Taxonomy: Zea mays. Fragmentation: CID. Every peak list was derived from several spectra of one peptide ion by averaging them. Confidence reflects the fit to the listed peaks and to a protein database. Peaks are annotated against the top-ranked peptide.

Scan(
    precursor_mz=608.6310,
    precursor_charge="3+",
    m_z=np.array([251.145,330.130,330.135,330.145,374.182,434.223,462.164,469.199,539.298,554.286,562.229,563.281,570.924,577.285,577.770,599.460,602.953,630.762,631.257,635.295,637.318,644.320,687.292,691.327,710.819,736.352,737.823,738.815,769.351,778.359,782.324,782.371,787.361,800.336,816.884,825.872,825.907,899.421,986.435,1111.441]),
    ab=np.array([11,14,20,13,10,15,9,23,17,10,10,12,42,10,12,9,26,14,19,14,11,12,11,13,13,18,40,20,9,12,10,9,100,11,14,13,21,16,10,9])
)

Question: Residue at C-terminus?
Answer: Histidine, symbol H.

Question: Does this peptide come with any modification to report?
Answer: No.

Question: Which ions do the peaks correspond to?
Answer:
330.145	y3 +SSH
800.336	y8
469.199	y9 2+ +H
562.229	y11 2+ +AD
630.762	y12 2+ +H
687.292	y13 2+ +I
737.823	y14 2+ +T
787.361	y15 2+ +V
570.924	y16 3+ +H
251.145	b2 +LH
577.285	b10 2+
691.327	b13 2+ +GGN
782.324	y8-H2O
778.359	y15-H2O 2+
782.371	b15-H2O 2+
825.907	b16-H2O 2+
602.953	prec-NH3 3+
631.257	y12 2+ isotope

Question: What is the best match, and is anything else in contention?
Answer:
1) LHVTIHADHEGGNISSH (prob. 0.99)